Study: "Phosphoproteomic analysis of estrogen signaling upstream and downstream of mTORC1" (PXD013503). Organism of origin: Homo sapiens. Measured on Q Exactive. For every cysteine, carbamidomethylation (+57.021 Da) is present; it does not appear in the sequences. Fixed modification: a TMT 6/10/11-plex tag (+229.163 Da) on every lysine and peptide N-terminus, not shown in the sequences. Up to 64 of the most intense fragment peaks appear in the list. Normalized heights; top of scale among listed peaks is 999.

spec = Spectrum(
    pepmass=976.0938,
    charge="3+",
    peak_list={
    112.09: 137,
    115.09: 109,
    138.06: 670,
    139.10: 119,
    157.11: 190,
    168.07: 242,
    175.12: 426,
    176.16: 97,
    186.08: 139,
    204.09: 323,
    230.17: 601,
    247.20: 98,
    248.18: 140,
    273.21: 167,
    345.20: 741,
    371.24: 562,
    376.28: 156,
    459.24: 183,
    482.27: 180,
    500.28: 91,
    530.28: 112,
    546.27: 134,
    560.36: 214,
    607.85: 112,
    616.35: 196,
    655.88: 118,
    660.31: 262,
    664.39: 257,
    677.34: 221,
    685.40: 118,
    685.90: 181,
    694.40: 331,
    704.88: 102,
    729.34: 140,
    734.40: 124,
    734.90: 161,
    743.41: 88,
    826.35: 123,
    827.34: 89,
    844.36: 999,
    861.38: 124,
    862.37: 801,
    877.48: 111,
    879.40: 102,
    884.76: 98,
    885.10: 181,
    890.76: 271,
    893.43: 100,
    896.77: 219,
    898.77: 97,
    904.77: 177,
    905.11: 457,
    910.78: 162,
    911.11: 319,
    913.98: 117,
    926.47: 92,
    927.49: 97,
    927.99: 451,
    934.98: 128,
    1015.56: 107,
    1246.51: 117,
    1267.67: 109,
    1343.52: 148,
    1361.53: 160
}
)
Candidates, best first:
- DNSNS[Phospho]DS[Phospho]EGEDRRPAGPPREPVR	99%
PTMs: phosphorylation on S5 and phosphorylation on S7 | Monoisotopic mass: 2925.2607 Da | Share of listed intensity explained: 39% | Protein match: NFATC2-interacting protein (NFATC2IP, Q8NCF5)
Peaks accounted for:
112.09: imm(R-17)
157.11: y1-18
175.12: y1
230.17: cleaved tag
345.20: b1
371.24: y3
459.24: b2
482.27: y4-18
500.28: y4
546.27: b3
616.35: y11(2+)
660.31: b4
685.40: y12-18(2+)
685.90: y12-17(2+)
694.40: y12(2+)
729.34: b5-98
743.41: y13-17(2+)
844.36: b6-98